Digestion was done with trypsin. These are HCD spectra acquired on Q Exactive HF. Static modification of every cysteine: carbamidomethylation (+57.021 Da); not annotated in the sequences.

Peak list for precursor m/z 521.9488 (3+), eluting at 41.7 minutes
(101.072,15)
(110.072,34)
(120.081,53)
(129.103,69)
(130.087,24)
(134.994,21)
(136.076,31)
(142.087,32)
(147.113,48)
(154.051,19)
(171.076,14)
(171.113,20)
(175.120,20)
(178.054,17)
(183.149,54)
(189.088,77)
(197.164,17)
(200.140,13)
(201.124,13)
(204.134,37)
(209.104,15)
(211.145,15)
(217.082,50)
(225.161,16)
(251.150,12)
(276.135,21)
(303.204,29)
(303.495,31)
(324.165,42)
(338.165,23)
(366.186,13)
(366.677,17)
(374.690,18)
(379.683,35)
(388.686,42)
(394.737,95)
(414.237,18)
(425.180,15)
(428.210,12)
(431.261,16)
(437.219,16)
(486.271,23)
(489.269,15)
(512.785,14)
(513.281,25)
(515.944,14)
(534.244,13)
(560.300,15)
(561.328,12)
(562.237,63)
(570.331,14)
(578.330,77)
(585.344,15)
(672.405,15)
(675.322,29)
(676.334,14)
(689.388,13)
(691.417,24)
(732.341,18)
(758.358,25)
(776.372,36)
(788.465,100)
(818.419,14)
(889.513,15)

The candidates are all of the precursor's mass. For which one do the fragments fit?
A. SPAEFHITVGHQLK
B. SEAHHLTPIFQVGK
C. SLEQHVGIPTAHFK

SEAHHLTPIFQVGK, option B.

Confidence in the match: 0.99
Peak identities: y7 788.465, y7++ 394.737, y5 578.330, a2 189.088, y1-H2O 129.103, b5 562.237, int PI-CO 183.149, imm. F 120.081, b2 217.082, y1 147.113, b7++ 388.686, y2 204.134, b7 776.372, b7-H2O++ 379.683, imm. H 110.072, b6 675.322, y3 303.204, b7-H2O 758.358, y1-NH3 130.087, y6 691.417, b6++ 338.165, int PIFQ 486.271, int FQ 276.135, y4-NH3 414.237, y4 431.261, b8++ 437.219, y8 889.513, imm. Q 101.072, int AH 209.104, int PIFQV 585.344, int PI 211.145, b4 425.180, precursor-H2O+++ 515.944, y10++ 570.331, a5 534.244, y10-H2O++ 561.328, int HL 251.150, b8-H2O++ 428.210